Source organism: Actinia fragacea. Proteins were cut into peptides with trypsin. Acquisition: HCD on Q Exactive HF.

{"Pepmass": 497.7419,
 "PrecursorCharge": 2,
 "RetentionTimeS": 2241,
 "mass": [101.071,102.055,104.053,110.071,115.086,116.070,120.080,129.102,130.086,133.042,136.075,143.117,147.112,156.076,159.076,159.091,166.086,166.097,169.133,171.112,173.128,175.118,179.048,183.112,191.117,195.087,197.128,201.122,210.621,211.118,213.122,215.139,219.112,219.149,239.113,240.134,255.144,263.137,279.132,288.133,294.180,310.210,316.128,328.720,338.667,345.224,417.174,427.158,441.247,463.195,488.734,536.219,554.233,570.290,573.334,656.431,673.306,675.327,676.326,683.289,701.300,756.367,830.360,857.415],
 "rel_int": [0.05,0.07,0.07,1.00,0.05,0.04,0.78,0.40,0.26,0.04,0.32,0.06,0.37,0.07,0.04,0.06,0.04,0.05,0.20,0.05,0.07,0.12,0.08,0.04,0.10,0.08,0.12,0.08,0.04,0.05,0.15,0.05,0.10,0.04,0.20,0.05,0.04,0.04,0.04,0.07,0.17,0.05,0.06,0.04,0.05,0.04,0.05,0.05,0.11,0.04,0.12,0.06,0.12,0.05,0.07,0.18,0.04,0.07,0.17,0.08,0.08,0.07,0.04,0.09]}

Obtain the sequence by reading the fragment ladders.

The neutral mass of the precursor (m/z 497.7419, 2+) is 993.469 Da.

Reading from the C-terminal end, the y series starts at water plus a proton (19.018):
y1 147.112: +128.094 = K
y2 294.180: +147.068 = F
y3 441.247: +147.067 = F
y4 570.290: +129.043 = E
y5 756.367: +186.077 = W
y6 857.415: +101.048 = T
Delta mass, final y ion to intact peptide (MH+): 137.06 = H

b fragments, read from the N-terminus, starting with one proton (1.007):
b2 239.113: +238.106 = a gap (could be H + T, in either order)
b4 554.233: +315.120 = a gap (could be E + W, in either order)
b5 701.300: +147.067 = F
Last b ion to whole peptide (MH+, less water): 275.17 = a gap (could be F + K, in either order)

The peptide that matches is HTWEFFK, with a calculated mass of 993.471 Da.

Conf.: 99%
Peak annotations: [(102.055, "imm. E"), (110.071, "imm. H"), (120.080, "imm. F"), (129.102, "y1-H2O"), (130.086, "y1-NH3"), (147.112, "y1"), (159.091, "imm. W"), (211.118, "a2"), (239.113, "b2"), (288.133, "int. TW"), (294.180, "y2"), (316.128, "int. WE"), (417.174, "int. TWE"), (441.247, "y3"), (463.195, "int. WEF"), (488.734, "precursor-H2O²⁺"), (536.219, "b4-H2O"), (554.233, "b4"), (570.290, "y4"), (673.306, "a5"), (683.289, "b5-H2O"), (701.300, "b5"), (756.367, "y5"), (830.360, "b6-H2O"), (857.415, "y6")]